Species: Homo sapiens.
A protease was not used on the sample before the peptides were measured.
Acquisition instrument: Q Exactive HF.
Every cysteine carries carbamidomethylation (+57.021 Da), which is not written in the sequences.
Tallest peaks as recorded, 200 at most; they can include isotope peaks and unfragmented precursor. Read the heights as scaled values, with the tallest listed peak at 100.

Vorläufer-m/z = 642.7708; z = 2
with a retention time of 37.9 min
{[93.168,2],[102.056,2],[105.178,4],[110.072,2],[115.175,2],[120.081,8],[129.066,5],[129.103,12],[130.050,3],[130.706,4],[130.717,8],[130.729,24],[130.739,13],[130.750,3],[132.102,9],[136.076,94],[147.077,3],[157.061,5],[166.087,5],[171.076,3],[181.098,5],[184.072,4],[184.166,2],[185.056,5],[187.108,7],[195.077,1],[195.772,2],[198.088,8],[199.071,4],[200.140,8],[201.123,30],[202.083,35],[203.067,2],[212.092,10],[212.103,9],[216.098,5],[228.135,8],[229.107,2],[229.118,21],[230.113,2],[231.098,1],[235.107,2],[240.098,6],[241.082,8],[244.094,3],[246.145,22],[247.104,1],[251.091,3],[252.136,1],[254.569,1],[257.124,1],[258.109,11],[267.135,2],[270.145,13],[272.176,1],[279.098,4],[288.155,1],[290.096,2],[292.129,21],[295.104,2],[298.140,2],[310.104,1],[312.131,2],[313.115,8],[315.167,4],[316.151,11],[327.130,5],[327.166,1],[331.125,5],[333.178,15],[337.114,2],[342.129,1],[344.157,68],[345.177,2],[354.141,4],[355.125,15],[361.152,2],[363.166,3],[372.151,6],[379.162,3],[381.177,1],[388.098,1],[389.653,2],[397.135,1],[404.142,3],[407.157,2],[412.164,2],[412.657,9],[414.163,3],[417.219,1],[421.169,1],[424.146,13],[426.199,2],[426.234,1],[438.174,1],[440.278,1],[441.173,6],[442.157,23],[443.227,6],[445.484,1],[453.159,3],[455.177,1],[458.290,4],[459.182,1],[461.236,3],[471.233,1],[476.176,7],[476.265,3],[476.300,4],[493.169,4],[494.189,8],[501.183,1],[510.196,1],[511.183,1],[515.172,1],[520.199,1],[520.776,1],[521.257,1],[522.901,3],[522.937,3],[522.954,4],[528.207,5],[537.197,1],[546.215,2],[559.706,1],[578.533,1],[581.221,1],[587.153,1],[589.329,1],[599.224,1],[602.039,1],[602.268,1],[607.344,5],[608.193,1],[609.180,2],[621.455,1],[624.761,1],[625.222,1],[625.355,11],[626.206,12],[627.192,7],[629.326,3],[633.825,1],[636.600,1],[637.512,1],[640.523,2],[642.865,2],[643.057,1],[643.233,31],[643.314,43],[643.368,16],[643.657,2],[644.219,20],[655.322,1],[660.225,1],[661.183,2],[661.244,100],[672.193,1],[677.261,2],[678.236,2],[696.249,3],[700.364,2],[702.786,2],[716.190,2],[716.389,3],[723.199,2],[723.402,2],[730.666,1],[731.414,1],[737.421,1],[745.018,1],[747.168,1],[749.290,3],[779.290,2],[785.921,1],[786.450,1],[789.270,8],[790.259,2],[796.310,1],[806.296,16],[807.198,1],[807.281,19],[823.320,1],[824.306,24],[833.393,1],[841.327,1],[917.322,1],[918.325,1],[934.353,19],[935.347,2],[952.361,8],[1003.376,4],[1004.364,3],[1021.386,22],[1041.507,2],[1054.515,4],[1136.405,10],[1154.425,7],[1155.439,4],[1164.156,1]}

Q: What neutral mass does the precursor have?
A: Multiplying (m/z − 1.00728) by 2 gives a neutral mass of 1283.527 Da.

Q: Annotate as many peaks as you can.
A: imm(E) (102.056) | y1 (132.102) | imm(Y) (136.076) | int(NS-H2O) (184.072) | int(SD-H2O) (185.056) | int(QS-H2O) (198.088) | int(NS) (202.083) | int(SD) (203.067) | int(QS) (216.098) | y2-H2O (228.135) | y2-NH3 (229.118) | a2 (230.113) | b2-H2O (240.098) | b2-NH3 (241.082) | int(EN) (244.094) | y2 (246.145) | b2 (258.109) | int(DY) (279.098) | int(SSD) (290.096) | int(YQ) (292.129) | int(ENS-H2O) (313.115) | y3-H2O (315.167) | y3-NH3 (316.151) | int(ENS) (331.125) | y3 (333.178) | a3 (344.157) | b3-H2O (354.141) | b3-NH3 (355.125) | int(YQS-H2O) (361.152) | b3 (372.151) | int(YQS) (379.162) | int(NSSD) (404.142) | int(DYQ) (407.157) | b4-H2O (441.173) | b4-NH3 (442.157) | y4-H2O (443.227) | int(SSDY) (453.159) | b4 (459.182) | y4 (461.236) | int(SDYQ) (494.189) | b5-H2O (528.207) | b5 (546.215) | b6 (661.244) | a7 (796.310) | b7-H2O (806.296) | b7-NH3 (807.281) | b7 (824.306) | b8-H2O (934.353) | b8 (952.361) | b9-H2O (1021.386) | b10-NH3 (1136.405)

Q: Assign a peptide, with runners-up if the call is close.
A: QENSSDYQSNL
Estimated probability: 99%
Lower-ranked matches: nothing close

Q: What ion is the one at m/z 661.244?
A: It is b6 at m/z 661.244: the first 6 residues (QENSSD), charge 1+.

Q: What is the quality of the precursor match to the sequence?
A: Against the calculated m/z of 642.7706, the error is +0.4 ppm.

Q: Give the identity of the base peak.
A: The ion b6 accounts for m/z 661.244: the first 6 residues (QENSSD), charge 1+.